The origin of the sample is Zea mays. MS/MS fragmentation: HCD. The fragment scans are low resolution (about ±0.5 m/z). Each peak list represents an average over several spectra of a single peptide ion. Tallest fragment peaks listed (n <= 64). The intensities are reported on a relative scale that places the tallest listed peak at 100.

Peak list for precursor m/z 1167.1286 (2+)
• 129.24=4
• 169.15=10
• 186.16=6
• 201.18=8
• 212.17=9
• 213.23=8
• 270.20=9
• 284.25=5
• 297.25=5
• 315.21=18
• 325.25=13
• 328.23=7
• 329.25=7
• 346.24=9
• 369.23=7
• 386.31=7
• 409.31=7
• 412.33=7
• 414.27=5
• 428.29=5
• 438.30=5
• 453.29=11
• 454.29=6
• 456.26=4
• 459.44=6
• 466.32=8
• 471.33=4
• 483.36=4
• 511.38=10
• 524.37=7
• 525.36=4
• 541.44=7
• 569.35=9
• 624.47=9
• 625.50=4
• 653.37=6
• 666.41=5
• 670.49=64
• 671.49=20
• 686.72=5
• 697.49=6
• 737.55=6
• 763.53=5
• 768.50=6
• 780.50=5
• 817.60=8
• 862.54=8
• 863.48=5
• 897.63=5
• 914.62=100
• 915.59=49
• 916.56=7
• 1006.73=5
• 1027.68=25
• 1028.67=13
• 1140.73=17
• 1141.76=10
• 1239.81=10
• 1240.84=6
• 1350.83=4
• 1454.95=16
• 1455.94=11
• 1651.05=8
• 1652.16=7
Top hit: AENVGPDPVSQVLLPFPNIQAK
Estimated confidence: 99%
PTMs: none | Backbone bonds with an ion: 15 of 21 | Order not shown by the fragments: A1-E2, P6-D7, S10-Q11, P17-N18, Q20-K22
Peak labels:
129.24 → y1-H2O
201.18 → b2
297.25 → b3-H2O
315.21 → b3
328.23 → y3-H2O
329.25 → y3-NH3
346.24 → y3
386.31 → a4
414.27 → b4
453.29 → b5-H2O
459.44 → y4
471.33 → b5
653.37 → y6-NH3
666.41 → b7-NH3
670.49 → y6
671.49 → y6 13C
763.53 → b8-NH3
768.50 → y14-H2O++
780.50 → b8
817.60 → y7
862.54 → b9-NH3
863.48 → b9-NH3 13C
897.63 → y8-NH3
914.62 → y8
915.59 → y8 13C
1027.68 → y9
1028.67 → y9 13C
1140.73 → y10
1141.76 → y10 13C
1239.81 → y11
1240.84 → y11 13C
1350.83 → y12-NH3
1454.95 → y13
1455.94 → y13 13C
1651.05 → y15
1652.16 → y15 13C